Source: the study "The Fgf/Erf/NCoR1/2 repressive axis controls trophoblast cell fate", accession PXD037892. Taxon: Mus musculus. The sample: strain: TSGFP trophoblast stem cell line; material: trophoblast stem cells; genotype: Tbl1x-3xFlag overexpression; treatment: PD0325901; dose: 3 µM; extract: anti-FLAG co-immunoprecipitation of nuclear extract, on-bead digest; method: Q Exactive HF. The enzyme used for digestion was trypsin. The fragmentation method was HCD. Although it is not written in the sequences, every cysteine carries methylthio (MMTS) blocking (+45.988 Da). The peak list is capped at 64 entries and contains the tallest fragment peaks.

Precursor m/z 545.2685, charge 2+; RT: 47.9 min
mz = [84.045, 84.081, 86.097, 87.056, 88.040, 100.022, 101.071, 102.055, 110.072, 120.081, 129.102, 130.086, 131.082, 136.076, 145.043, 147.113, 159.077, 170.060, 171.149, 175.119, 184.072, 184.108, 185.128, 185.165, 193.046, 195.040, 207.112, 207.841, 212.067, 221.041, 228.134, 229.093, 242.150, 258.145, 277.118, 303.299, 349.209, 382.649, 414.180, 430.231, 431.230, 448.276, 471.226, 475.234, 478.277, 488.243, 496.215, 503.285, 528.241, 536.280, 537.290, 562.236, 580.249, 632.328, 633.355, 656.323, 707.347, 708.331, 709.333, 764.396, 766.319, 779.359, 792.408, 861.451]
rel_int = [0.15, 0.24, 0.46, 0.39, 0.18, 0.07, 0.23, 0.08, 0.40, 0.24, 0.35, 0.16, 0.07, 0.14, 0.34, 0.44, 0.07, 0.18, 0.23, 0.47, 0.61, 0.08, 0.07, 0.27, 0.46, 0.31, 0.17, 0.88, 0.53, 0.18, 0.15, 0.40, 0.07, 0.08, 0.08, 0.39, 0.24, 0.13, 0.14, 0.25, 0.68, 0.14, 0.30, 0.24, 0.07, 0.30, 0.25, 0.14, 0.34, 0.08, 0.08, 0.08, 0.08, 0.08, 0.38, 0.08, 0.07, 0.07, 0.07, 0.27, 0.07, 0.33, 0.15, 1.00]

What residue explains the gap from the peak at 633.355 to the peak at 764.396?
Observed 131.041, residue mass 131.040, matched to methionine (M).

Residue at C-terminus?
K (lysine).

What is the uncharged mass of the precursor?
(m/z − 1.00728) × 2 = 1088.522 Da.

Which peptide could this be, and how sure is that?
1) NNPMNAVTTK | high, 99%

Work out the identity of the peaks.
immonium K-NH3 84.081, a1 87.056, y1-H2O 129.102, y1-NH3 130.086, y1 147.113, b2-NH3 212.067, b2 229.093, y3 349.209, PMNA internal 414.180, y8++ 431.230, y4 448.276, y9++ 488.243, y6 633.355, y7 764.396, y8 861.451

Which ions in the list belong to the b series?
b2.